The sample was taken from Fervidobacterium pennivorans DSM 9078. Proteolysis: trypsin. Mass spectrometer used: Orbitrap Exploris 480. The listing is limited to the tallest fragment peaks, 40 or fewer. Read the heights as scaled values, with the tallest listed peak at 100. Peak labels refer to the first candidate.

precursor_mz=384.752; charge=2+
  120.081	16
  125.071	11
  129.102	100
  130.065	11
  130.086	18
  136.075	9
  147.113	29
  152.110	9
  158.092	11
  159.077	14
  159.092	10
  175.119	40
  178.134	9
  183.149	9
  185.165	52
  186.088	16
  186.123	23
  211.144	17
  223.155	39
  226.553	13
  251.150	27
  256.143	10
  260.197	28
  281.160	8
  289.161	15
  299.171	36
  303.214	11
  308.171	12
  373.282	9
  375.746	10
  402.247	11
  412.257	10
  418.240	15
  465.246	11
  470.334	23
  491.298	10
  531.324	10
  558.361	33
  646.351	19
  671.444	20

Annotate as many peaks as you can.
y1-H2O	129.102
b3	299.171
y1	147.113
y2	260.197
y4	470.334
y1-NH3	130.086
prec-H2O²⁺	375.746
b5-H2O	491.298
y3	373.282
b3-H2O	281.160

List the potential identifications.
{"QAVPLIK": 0.98}

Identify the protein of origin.
DNA-directed RNA polymerase subunit beta (rpoB, H9UF09), residues 650 to 656.

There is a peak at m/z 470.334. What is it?
The ion observed at m/z 470.334 is y4. It represents the last 4 residues (PLIK), charge 1+.

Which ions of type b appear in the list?
b3.

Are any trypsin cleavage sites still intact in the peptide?
It has none.